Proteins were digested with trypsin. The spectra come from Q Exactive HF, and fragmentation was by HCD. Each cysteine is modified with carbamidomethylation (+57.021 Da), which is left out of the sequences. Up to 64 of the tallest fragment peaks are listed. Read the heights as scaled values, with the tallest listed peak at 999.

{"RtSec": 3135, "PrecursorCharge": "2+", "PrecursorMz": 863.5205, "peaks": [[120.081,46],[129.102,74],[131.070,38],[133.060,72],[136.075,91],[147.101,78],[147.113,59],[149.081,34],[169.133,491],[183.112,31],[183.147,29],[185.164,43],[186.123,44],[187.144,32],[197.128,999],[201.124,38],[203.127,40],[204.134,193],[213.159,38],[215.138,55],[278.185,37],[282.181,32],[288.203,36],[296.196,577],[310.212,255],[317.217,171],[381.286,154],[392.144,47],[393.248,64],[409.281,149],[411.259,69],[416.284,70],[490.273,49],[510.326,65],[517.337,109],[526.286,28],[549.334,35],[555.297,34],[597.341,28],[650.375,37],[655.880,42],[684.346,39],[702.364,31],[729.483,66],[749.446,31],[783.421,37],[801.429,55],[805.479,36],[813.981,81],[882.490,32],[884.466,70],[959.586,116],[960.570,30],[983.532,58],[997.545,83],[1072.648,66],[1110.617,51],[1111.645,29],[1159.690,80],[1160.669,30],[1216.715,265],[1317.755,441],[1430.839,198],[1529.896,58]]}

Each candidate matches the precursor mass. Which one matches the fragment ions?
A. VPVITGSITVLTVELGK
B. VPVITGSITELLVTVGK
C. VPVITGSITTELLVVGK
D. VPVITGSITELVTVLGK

D

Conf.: very high, 99%
Marked peaks: y1-H2O = 129.102, y1 = 147.113, a2 = 169.133, internal-SI-H2O = 183.112, internal-VI-CO = 185.164, y2-H2O = 186.123, internal-IT-CO = 187.144, b2 = 197.128, internal-SI = 201.124, y2 = 204.134, internal-VI = 213.159, internal-IT = 215.138, b3-H2O = 278.185, b3 = 296.196, internal-PVI = 310.212, y3 = 317.217, a4 = 381.286, b4 = 409.281, internal-PVIT = 411.259, y4 = 416.284, b5 = 510.326, y5 = 517.337, b6-H2O = 549.334, y13-H2O^2 = 650.375, y7 = 729.483, b8-H2O = 749.446, y16-NH3^2 = 805.479, y16^2 = 813.981, y9 = 959.586, b10 = 997.545, y10 = 1072.648, y11 = 1159.690, y12 = 1216.715, y13 = 1317.755, y14 = 1430.839, y15 = 1529.896